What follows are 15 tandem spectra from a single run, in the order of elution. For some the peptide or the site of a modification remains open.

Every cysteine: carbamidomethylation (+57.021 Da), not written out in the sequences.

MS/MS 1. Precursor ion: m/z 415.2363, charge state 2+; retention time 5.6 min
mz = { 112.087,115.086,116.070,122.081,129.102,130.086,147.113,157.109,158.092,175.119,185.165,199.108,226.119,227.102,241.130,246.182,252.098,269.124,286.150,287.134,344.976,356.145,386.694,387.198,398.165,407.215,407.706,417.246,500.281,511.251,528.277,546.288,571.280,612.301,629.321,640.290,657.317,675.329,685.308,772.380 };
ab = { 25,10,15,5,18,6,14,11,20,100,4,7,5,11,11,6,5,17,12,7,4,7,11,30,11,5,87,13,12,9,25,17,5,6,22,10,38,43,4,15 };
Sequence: no reliable match

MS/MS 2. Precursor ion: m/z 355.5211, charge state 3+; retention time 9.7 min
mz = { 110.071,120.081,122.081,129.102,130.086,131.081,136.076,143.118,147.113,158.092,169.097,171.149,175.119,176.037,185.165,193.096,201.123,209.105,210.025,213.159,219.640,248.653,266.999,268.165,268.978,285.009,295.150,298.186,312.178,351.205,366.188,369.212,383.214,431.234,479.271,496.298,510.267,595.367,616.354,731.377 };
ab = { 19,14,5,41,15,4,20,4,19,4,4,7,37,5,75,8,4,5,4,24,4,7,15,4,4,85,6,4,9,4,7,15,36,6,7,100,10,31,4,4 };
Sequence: LGYDGKGQAR
Confidence: more likely than not
Fragment ions:
175.119: y1
136.076: imm(Y)
366.188: y7++
431.234: y4
143.118: a2
158.092: y1-NH3
731.377: y7
616.354: y6

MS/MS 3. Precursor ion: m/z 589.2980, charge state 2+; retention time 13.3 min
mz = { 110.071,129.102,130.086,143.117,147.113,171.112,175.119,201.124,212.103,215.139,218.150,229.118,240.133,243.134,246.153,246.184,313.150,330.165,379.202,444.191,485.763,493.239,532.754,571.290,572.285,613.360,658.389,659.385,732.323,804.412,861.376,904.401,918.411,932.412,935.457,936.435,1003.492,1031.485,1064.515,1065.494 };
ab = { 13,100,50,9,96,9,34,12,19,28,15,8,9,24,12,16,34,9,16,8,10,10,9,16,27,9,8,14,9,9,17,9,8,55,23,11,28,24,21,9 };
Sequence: IEMSRDEAVK
Confidence: almost certain
Fragment ions:
129.102: y1-H2O
147.113: y1
932.412: b8
130.086: y1-NH3
215.139: a2
1003.492: a9
1031.485: b9
243.134: b2
935.457: y8
1064.515: y9
861.376: b7
246.184: y2
171.112: int(AV)
532.754: y9++
143.117: int(AV-CO)
804.412: y7
732.323: b6

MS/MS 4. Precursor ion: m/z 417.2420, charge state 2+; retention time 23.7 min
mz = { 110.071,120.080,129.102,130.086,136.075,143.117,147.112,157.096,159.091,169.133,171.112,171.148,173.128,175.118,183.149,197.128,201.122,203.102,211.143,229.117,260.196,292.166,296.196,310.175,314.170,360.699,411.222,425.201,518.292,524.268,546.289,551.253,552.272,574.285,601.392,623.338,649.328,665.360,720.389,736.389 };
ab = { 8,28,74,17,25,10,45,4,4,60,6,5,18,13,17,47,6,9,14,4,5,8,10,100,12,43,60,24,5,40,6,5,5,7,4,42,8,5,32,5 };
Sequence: LPVVDYK
Confidence: highly likely
Fragment ions:
310.175: y2
129.102: y1-H2O
169.133: int(PV-CO)
411.222: int(PVVD)
197.128: int(PV)
147.112: y1
360.699: y6++
623.338: y5
524.268: y4
720.389: y6
136.075: imm(Y)
425.201: y3
130.086: y1-NH3
183.149: a2
211.143: b2
314.170: int(VVD)
296.196: int(PVV)
292.166: y2-H2O
574.285: int(PVVDY)

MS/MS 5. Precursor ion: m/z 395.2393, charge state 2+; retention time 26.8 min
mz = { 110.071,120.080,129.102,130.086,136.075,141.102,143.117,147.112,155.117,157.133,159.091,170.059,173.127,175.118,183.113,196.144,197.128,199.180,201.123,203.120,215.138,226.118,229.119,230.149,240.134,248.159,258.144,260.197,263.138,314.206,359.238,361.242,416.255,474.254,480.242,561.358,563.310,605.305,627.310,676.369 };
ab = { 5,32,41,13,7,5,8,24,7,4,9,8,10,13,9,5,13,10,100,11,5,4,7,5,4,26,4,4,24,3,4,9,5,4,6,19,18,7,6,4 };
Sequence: unidentified

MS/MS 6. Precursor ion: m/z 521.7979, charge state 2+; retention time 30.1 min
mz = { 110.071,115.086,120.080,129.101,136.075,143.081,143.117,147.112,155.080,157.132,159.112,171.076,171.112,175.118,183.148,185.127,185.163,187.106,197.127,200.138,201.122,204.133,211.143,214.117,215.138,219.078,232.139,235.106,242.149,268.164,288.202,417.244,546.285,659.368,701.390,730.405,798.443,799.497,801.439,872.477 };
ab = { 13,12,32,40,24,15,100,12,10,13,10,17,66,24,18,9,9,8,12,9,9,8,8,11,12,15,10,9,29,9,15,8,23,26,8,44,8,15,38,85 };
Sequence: AVAAAIEELR
Confidence: almost certain
Fragment ions:
143.117: a2
872.477: y8
171.112: b2
730.405: y6
801.439: y7
242.149: b3
659.368: y5
175.118: y1
546.285: y4
143.081: int(AA)
288.202: y2
157.132: int(AI-CO)
115.086: int(AA-CO)
214.117: int(AAA)
185.127: int(AI)
417.244: y3

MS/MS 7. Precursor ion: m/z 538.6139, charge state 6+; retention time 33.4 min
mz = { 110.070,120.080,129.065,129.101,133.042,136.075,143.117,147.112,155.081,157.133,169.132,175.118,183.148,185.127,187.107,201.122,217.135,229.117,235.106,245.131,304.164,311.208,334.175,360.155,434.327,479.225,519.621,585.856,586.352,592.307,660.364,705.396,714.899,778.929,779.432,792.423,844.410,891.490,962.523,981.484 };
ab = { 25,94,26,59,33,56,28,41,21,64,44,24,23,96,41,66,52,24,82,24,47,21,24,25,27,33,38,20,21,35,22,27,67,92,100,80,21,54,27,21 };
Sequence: IMDVLGRPIDDCGDIGAEEVRPIHRPAPK
Confidence: about even
Fragment ions:
779.432: y14++ isotope
778.929: y14++
714.899: y12++
129.101: y1-H2O
217.135: a2
147.112: y1
519.621: y14+++
133.042: imm(C(cam))
360.155: b3
110.070: imm(H)
245.131: b2
586.352: y10++ isotope
585.856: y10++

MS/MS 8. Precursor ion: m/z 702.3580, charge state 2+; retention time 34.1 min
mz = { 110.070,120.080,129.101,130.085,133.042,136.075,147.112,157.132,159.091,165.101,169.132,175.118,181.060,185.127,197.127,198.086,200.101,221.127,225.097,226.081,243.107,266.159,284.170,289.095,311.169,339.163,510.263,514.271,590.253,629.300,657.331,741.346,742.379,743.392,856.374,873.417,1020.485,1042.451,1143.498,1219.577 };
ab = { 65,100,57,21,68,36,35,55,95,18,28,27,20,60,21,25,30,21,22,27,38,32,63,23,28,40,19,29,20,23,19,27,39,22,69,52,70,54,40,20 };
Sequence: ALAQFMLDTHTR
Confidence: almost certain
Fragment ions:
120.080: imm(F)
1020.485: y8
110.070: imm(H)
185.127: b2
157.132: a2
873.417: y7
742.379: y6
514.271: y4
175.118: y1
629.300: y5
1219.577: y10

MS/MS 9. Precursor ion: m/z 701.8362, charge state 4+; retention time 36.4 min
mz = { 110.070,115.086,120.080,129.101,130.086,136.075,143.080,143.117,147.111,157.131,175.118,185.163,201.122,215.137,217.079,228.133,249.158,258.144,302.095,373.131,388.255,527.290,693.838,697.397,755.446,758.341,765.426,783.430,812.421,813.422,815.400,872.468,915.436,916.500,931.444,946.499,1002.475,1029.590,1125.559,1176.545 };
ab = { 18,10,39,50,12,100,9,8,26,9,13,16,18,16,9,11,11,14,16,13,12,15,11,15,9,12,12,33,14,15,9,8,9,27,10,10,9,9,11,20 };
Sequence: IVRPETSYDDLEEM(+15.99)THNAEGILQK
Confidence: highly likely
Fragment ions:
136.075: imm(Y)
129.101: y1-H2O
783.430: b7
147.111: y1
1176.545: b10
110.070: imm(H)
185.163: a2
258.144: y2-NH3
388.255: y3
765.426: b7-H2O
130.086: y1-NH3
758.341: y13++
693.838: y12++
946.499: b8
872.468: y8

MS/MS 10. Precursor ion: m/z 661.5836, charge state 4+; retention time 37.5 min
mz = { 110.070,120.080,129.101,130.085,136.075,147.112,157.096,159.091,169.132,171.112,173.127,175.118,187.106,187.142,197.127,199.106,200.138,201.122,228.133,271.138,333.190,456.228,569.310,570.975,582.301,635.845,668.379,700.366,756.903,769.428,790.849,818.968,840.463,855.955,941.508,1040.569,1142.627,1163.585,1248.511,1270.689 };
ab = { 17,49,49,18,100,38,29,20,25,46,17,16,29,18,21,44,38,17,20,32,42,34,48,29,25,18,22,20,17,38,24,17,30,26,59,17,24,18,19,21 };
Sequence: NLDQAPFYAIM(+15.99)VTPAVHHTM(+15.99)GGIK
Confidence: about even
Fragment ions:
136.075: imm(Y)
120.080: imm(F)
129.101: y1-H2O
200.138: a2
147.112: y1
582.301: y11++
228.133: b2
1163.585: y11
130.085: y1-NH3
110.070: imm(H)
Likely co-fragmented peptide: VGNPTIEGATVTATVLSHGR (3+), giving b2 157.096, y1 175.118, b3 271.138, y4 456.228, y6 668.379, y7 769.428, y8 840.463

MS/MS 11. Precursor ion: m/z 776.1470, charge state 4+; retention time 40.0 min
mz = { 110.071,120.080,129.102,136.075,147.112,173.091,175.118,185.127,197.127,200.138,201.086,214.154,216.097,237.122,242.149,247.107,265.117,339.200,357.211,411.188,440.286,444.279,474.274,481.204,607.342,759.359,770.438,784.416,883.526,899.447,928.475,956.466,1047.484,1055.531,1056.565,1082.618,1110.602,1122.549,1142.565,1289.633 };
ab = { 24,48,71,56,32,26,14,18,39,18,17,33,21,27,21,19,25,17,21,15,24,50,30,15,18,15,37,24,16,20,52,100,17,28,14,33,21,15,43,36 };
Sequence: QLEGVCPNHLTGIDPESVVKPEEVPMVK
Confidence: about even
Fragment ions:
129.102: y1-H2O
928.475: y8
214.154: a2
147.112: y1
474.274: y4
110.071: imm(H)
784.416: y14++
242.149: b2
759.359: b14-NH3++
411.188: b4-NH3
1056.565: y9

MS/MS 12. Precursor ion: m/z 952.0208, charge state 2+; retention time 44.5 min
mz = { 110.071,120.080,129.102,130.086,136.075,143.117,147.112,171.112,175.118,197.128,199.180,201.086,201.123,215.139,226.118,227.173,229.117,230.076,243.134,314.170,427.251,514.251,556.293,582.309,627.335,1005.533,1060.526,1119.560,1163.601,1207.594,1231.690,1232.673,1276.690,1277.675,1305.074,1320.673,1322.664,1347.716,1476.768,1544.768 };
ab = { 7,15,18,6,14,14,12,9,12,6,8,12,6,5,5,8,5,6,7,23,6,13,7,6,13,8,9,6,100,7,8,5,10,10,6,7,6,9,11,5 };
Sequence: AELIEAIPQGETISLYR
Confidence: highly likely
Fragment ions:
1163.601: y10
314.170: b3
136.075: imm(Y)
627.335: b6
175.118: y1
201.086: b2
1476.768: y13
1276.690: y11
1347.716: y12
227.173: int(LI)
1005.533: b10-NH3
199.180: int(LI-CO)
243.134: int(EL)
556.293: b5
427.251: b4
197.128: int(TI-H2O)
582.309: y10++
201.123: int(IS)
215.139: int(TI)
226.118: int(PQ)

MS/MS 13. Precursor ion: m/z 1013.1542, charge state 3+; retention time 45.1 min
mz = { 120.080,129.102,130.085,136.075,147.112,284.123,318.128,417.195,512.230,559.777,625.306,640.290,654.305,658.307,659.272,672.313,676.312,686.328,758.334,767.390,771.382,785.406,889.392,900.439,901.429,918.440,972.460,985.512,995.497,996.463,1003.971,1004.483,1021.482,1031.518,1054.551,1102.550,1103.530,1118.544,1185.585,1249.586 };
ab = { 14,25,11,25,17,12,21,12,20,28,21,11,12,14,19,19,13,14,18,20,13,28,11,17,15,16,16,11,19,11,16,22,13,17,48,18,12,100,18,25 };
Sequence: TTDVTGTIELPEGVEM(+15.99)VMPGDNIQM(+15.99)TVK
Confidence: highly likely
Fragment ions:
1118.544: y10
1054.551: y10-CH4SO
559.777: y10++
129.102: y1-H2O
1249.586: y11
318.128: b3
625.306: y11++
512.230: int(PEGVE)
659.272: int(PEGVEM(+15.99))
1185.585: y11-CH4SO
147.112: y1
1031.518: b10
900.439: b9-H2O
918.440: b9
1003.971: y18++
658.307: b7-H2O
676.312: b7
771.382: b8-H2O
1021.482: y9
284.123: int(PEG)
417.195: b4
130.085: y1-NH3

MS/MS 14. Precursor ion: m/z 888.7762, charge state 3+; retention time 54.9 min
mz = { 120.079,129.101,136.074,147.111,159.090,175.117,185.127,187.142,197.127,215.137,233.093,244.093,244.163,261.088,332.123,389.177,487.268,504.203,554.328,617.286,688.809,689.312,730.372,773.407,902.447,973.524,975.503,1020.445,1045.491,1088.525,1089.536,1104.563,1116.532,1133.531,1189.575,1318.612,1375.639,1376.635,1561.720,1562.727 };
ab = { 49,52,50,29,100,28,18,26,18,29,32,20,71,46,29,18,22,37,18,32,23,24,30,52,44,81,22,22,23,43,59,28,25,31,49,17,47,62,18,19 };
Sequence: MEAAGADRFAIQDALMPYQDLLPK
Confidence: highly likely
Fragment ions:
973.524: y8
244.163: y2
129.101: y1-H2O
136.074: imm(Y)
120.079: imm(F)
261.088: b2
504.203: int(PYQD)
233.093: a2
617.286: int(PYQDL)
1133.531: b11
730.372: int(PYQDLL)
147.111: y1
332.123: b3
1104.563: y9
689.312: b13++ isotope
688.809: b13++
487.268: y8++
1020.445: b10
244.093: int(QD)
389.177: int(PYQ)
185.127: int(AI)

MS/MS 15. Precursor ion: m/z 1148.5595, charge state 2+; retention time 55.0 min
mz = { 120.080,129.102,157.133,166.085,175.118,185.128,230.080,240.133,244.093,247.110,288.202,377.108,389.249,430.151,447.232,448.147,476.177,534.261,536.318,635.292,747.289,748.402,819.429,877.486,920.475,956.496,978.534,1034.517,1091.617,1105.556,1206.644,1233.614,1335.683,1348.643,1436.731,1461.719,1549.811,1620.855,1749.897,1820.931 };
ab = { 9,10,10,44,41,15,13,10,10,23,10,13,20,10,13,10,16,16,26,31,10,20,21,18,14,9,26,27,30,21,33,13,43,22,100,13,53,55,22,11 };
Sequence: VM(+15.99)NDAEALTEDLTNQVFTIR
Confidence: almost certain
Fragment ions:
1436.731: y12
1620.855: y14
1549.811: y13
1335.683: y11
175.118: y1
1206.644: y10
1091.617: y9
978.534: y8
536.318: y4
247.110: b2
1749.897: y15
389.249: y3
877.486: y7
476.177: b4
185.128: int(AL)
377.108: int(M(+15.99)ND)
1820.931: y16
288.202: y2
157.133: int(AL-CO)
448.147: int(M(+15.99)NDA)
430.151: int(NDAE)
747.289: b7
120.080: imm(F)

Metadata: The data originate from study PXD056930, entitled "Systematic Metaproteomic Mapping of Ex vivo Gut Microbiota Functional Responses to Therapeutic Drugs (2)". Conditions of this sample: organism: human gut metagenome; material: feces (ex vivo cultured gut microbiota). Protein digestion was performed with trypsin. MS/MS on Orbitrap Exploris 480, fragmentation by HCD.